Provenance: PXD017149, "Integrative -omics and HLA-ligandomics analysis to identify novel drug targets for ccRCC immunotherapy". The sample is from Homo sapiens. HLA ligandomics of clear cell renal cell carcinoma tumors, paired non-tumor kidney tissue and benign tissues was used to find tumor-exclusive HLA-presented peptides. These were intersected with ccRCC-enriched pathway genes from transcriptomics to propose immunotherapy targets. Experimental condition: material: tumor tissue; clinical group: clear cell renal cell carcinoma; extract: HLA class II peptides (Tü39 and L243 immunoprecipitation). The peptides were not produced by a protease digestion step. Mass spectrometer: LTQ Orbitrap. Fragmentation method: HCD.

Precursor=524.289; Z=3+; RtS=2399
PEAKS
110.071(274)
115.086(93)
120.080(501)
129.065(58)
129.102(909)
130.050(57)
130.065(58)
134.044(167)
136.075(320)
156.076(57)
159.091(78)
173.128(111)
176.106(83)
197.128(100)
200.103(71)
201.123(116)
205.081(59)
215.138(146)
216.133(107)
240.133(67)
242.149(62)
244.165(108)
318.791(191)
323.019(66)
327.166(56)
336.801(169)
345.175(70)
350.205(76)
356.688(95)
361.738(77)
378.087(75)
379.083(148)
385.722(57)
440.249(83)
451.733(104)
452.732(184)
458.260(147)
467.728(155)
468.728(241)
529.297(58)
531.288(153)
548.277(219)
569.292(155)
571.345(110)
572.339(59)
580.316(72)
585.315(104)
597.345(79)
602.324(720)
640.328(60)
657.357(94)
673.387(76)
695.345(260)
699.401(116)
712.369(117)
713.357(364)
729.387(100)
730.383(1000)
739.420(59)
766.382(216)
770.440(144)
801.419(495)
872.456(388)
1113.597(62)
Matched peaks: 134.044 = y1 | 205.081 = y2 | 531.288 = y5 | 602.324 = y6 | 730.383 = y7 | 801.419 = y8 | 872.456 = y9 | 1113.597 = y11 | 729.387 = y14++ | 201.123 = b2 | 458.260 = b4 | 571.345 = b5 | 699.401 = b6 | 350.205 = b6++ | 770.440 = b7 | 385.722 = b7++ | 712.369 = y7-H2O | 713.357 = y7-NH3 | 356.688 = y7-H2O++ | 440.249 = b4-H2O | 173.128 = a2 | 129.065 = int. GA | 200.103 = int. QA | 216.133 = int. SK | 242.149 = int. LQ | 327.166 = int. SKE-H2O | 345.175 = int. SKE
Match: LSKELQAAQARLGAD (confidence 0.99)
Mods: none
Elemental formula: C66H115N21O23
Intensity explained: 47%
Backbone bonds with an ion: 11 of 14
From protein: Apolipoprotein E (APOE, P02649)
Taxon: Homo sapiens
Precursor neutral mass: 1569.845 Da